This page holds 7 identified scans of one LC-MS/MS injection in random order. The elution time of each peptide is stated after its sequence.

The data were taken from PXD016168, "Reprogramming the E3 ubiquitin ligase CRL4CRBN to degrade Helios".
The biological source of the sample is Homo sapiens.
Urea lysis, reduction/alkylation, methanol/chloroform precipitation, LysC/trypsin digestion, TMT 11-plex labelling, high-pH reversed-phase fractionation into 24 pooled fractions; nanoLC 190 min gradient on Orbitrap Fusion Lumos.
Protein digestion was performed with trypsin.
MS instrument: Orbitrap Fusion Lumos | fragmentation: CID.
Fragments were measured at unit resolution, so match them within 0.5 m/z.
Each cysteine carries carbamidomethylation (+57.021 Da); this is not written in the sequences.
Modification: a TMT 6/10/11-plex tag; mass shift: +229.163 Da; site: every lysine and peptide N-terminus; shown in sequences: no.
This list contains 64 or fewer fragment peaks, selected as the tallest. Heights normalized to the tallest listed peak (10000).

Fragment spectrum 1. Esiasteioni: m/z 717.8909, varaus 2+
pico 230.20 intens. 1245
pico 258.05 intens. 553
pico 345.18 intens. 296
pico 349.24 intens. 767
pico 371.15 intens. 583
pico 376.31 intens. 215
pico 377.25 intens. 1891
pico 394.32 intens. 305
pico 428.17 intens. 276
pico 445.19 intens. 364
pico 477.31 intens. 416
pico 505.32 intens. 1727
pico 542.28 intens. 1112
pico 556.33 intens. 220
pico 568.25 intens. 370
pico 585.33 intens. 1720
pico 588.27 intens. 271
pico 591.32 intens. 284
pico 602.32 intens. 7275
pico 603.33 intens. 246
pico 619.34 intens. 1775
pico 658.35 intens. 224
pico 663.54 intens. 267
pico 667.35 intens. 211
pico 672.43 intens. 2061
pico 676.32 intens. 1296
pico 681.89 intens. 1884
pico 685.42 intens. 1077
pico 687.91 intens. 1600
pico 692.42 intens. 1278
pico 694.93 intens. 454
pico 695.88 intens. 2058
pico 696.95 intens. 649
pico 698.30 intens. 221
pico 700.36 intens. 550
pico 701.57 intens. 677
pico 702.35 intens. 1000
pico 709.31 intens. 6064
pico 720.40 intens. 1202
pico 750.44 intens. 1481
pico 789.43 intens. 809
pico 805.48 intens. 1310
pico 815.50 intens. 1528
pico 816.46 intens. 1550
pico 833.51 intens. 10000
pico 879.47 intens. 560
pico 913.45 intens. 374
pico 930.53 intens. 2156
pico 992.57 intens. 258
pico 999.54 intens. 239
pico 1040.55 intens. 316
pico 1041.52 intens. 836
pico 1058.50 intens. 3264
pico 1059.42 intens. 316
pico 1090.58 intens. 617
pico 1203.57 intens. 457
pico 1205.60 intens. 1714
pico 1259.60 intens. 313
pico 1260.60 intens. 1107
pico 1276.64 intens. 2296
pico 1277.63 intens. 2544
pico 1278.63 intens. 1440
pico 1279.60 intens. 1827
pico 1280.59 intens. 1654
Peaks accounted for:
mz,ion
833.51,b5
602.32,y5
709.31,precursor-18^2
1058.50,y9
930.53,y8 or b6
377.25,b1
619.34,b3
505.32,y4 or b2
585.33,y5-17
816.46,y7
815.50,b5-18
805.48,a5
692.42,a4
720.40,b4
1260.60,b9
702.35,b4-18
1041.52,y9-17
349.24,a1
1090.58,b7
1203.57,b8
477.31,a2
1040.55,y9-18
1059.42,y9 M+1
345.18,y3
591.32,a3
603.33,y5 M+1
698.30,y6-17
Sequences that fit:
1) FQNTIPCLGR (99%)
Eluted at 91.5 min

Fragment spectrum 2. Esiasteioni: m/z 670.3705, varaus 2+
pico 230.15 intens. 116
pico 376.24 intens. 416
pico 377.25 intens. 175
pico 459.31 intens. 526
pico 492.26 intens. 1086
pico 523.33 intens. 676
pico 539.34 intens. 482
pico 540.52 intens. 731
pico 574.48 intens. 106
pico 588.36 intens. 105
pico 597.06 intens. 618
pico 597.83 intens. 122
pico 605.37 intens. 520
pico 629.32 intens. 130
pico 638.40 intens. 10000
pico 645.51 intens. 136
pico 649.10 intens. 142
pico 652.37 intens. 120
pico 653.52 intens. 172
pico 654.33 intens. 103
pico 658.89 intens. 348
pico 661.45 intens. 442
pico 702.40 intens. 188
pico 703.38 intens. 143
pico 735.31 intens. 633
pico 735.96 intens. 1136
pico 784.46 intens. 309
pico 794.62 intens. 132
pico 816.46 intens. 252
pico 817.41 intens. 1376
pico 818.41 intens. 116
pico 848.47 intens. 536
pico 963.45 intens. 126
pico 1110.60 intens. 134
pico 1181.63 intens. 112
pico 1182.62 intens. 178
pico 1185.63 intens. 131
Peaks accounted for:
mz,ion
638.40,y3
817.41,b5
492.26,b2
523.33,y2
735.31,y4
848.47,y5
605.37,b3
661.45,precursor-18^2
376.24,y1
702.40,b4
818.41,b5 M+1
Sequences that fit:
1) FDLPDM[Oxidation]K (99%)
Eluted at 80.8 min

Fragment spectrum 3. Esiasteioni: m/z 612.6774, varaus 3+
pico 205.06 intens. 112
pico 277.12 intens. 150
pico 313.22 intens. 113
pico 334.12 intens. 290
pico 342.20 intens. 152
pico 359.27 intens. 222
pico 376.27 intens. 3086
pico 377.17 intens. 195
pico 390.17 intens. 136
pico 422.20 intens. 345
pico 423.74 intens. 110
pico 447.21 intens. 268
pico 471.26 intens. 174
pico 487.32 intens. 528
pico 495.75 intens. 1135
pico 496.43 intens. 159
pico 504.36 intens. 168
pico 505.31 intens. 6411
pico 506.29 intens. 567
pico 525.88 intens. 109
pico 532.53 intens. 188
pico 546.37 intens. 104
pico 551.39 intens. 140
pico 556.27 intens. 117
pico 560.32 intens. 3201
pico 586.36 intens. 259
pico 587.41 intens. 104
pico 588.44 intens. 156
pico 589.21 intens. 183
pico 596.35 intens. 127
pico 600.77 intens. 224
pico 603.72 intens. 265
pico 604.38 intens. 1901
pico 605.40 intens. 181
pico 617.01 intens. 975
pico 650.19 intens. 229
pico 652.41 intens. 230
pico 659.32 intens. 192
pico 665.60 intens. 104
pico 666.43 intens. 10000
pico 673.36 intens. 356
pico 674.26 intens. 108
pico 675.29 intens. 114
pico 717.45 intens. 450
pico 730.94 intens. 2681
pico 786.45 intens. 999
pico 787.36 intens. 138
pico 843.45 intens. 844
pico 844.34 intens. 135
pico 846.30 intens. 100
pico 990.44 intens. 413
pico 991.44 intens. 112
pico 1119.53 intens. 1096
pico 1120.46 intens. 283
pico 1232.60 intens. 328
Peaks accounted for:
mz,ion
666.43,b10^2
505.31,y2
560.32,b8^2
376.27,y1
730.94,b11^2
604.38,y3
495.75,b7^2
1119.53,b8
786.45,b5
617.01,b9^2
843.45,b6
506.29,y2 M+1
717.45,y4
990.44,b7
673.36,b4
422.20,b6^2
1232.60,b9
1120.46,b8 M+1
586.36,y3-18
377.17,y1 M+1
605.40,y3 M+1
787.36,b5 M+1
844.34,b6 M+1
991.44,b7 M+1
674.26,b4 M+1
587.41,y3-18 M+1
Sequences that fit:
1) GEEQIGFELVEK (99%)
Eluted at 129.2 min

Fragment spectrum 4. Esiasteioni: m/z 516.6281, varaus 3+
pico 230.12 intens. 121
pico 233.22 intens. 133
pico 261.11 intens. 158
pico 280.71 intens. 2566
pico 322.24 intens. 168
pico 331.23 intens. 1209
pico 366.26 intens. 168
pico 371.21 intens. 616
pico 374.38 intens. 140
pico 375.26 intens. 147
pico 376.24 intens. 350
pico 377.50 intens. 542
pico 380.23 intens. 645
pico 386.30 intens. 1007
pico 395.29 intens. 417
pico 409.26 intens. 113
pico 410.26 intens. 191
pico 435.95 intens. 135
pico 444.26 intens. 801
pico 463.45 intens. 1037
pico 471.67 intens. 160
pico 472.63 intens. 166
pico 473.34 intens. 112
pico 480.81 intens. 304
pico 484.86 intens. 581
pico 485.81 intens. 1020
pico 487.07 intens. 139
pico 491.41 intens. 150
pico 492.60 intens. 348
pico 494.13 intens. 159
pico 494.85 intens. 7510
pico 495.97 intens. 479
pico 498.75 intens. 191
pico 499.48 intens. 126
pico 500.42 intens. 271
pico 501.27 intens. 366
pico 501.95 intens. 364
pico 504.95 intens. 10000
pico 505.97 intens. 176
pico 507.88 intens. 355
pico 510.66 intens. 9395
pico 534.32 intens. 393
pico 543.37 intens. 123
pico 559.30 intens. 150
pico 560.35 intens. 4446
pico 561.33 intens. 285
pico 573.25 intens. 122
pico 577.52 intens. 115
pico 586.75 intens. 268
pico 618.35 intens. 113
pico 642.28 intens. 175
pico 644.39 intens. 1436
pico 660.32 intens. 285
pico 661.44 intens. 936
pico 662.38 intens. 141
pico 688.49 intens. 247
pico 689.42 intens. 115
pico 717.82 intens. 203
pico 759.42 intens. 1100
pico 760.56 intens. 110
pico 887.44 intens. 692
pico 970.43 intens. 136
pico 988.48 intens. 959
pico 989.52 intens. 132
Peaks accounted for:
mz,ion
510.66,precursor-18^3
494.85,b7^2
560.35,y3
280.71,y3^2
644.39,y4-17
331.23,y4^2
759.42,b5
463.45,y2
485.81,b7-18^2
386.30,y5-18^2
988.48,b7
661.44,y4
444.26,b2 or b6^2
887.44,b6
380.23,b5^2
371.21,b5-18^2
395.29,y5^2
534.32,b8-18^2
376.24,y1
660.32,b4
561.33,y3 M+1
586.75,b9^2
662.38,y4 M+1
989.52,b7 M+1
760.56,b5 M+1
Sequences that fit:
1) DVESVQTPSK (99%)
Eluted at 30.3 min

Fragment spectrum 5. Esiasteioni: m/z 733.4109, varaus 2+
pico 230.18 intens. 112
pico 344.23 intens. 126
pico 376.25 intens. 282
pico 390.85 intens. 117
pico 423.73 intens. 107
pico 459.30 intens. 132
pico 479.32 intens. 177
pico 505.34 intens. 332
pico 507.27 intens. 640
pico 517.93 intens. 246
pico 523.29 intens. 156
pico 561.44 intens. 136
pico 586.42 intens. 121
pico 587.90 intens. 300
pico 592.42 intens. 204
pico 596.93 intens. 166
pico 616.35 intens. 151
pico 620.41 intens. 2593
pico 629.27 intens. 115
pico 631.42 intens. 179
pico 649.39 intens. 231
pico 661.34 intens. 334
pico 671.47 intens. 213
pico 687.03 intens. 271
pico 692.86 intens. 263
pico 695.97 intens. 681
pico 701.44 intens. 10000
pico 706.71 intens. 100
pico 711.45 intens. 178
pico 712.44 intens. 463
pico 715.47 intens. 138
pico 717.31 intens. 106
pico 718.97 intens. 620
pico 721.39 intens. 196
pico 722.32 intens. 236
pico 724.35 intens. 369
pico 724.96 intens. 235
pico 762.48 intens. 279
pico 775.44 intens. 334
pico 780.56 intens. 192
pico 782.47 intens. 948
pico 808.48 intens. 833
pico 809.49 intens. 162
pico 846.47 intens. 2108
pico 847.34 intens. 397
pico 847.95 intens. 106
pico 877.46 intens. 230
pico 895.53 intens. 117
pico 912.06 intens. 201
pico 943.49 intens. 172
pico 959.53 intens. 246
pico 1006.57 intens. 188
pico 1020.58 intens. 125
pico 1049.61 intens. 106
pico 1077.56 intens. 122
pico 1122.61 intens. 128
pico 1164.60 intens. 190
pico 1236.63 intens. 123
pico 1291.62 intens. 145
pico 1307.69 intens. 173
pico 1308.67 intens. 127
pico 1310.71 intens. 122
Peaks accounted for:
mz,ion
620.41,b3
846.47,y5
507.27,b2
847.34,y5 M+1
724.35,precursor-18^2
505.34,y2-18
376.25,y1
959.53,y6
592.42,a3
Sequences that fit:
1) NYLPPEM[Oxidation]K (98%)
Eluted at 45.6 min

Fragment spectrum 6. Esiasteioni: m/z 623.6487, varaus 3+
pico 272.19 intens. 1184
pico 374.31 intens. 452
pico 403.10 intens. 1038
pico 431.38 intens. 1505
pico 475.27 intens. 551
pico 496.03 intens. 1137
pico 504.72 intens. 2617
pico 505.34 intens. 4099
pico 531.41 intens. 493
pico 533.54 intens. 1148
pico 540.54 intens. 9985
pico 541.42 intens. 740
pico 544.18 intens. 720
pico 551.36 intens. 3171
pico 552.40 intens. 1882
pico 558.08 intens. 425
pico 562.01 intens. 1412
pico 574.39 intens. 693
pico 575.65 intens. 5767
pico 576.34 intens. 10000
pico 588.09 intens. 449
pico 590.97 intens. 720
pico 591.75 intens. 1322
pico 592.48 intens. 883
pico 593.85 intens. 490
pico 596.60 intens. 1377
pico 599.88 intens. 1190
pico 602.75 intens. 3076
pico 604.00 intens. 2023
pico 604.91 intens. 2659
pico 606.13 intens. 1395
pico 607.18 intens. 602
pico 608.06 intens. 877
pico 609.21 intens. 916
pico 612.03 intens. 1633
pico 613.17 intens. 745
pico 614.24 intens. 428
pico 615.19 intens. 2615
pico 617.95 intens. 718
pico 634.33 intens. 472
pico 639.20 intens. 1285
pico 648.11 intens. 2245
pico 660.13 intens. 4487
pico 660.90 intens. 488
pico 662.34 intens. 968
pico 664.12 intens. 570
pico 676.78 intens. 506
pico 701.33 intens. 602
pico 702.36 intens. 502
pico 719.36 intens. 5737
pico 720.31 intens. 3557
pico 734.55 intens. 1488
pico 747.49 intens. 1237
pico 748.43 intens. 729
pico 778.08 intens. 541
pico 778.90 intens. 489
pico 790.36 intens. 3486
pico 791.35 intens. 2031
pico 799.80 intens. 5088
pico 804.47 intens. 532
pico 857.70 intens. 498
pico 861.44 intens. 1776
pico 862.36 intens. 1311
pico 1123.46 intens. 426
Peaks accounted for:
mz,ion
540.54,b9^2
575.65,b10^2
719.36,y7
799.80,b15^2
660.13,y14^2
790.36,y8
551.36,b3
504.72,y10^2 or b8^2
648.11,b12^2
791.35,y8 M+1
861.44,y9 or b7
431.38,y9^2 or b7^2
562.01,y12^2
747.49,b5
272.19,y2
533.54,y11^2
403.10,y3 or b6^2
662.34,y6
748.43,b5 M+1
701.33,y7-18
804.47,b6
531.41,b9-18^2
374.31,b5^2
Sequences that fit:
1) HALPVGGM[Oxidation]AAGSGDMPR (99%)
Eluted at 27.7 min

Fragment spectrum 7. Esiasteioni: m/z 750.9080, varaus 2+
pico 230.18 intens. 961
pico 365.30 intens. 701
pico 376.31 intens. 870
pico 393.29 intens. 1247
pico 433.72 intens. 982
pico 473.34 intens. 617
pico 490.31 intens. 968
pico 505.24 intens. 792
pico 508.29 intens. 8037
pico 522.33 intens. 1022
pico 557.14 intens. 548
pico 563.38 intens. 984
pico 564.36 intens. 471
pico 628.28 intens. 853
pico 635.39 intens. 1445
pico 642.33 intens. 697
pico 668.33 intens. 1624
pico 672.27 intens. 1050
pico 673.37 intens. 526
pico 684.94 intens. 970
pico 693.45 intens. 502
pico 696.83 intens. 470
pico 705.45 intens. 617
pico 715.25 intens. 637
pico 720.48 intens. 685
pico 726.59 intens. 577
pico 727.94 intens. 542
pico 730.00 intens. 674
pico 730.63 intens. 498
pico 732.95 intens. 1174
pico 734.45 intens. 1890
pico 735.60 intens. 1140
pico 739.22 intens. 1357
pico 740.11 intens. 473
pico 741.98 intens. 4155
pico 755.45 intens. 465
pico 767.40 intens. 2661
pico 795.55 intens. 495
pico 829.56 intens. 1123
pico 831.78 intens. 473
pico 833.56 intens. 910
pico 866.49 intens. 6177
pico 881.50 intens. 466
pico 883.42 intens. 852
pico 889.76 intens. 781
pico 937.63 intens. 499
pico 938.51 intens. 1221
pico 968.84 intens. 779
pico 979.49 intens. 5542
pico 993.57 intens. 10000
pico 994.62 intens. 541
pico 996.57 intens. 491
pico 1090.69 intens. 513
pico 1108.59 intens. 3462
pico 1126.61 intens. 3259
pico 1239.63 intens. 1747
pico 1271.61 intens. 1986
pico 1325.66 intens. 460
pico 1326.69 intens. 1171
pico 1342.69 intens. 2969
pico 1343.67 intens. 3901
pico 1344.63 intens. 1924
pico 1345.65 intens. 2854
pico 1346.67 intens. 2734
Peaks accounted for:
mz,ion
993.57,y8
508.29,b2
866.49,b5
979.49,b6
741.98,precursor-18^2
1108.59,y9
1126.61,b7
767.40,b4
734.45,y6
1239.63,b8
668.33,b3
635.39,y5
393.29,b1
1326.69,b9
735.60,y6 M+1
522.33,y4
490.31,b2-18
833.56,y7
505.24,y4-17
365.30,a1
994.62,y8 M+1
1090.69,y9-18
Sequences that fit:
1) YDCVVLFLSR (99%)
Eluted at 169.9 min